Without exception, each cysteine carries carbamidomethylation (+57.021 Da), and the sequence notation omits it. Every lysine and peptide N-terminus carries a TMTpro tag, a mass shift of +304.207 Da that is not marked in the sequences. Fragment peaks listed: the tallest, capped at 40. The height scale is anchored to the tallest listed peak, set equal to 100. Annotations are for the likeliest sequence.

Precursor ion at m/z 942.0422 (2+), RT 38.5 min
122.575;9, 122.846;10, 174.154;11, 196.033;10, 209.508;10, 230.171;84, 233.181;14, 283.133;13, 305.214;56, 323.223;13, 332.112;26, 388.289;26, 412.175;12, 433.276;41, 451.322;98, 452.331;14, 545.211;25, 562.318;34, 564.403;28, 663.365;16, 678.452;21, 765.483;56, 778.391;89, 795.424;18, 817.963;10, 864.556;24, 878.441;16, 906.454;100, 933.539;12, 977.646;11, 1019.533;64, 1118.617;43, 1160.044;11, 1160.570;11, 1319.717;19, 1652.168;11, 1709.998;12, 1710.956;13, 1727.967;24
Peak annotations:
intact tag	305.214
b1	433.276
y1	451.322
b2	562.318
y2	564.403
b3	663.365
y3	678.452
y4	765.483
b4	778.391
y5	864.556
b5	906.454
precursor-NH3^2+	933.539
y6	977.646
b6	1019.533
b7	1118.617
First choice: QETDQLVSNLK
Confidence: secure, 99%
Mods: only the fixed ones
Calculated monoisotopic mass: 1882.0657 Da
Intensity explained: 62%
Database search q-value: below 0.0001
Species: Mus musculus
Measured neutral mass: 1882.070 Da

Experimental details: In terms of species, the sample is from Mus musculus. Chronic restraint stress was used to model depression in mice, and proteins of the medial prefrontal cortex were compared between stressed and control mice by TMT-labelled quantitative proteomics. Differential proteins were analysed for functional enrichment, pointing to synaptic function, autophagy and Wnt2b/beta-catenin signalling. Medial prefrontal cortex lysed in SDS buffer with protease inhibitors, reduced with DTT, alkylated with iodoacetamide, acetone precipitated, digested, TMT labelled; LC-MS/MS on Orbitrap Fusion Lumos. The sample: material: medial prefrontal cortex. Proteolysis was carried out with trypsin. The peptides were measured on Orbitrap Fusion Lumos.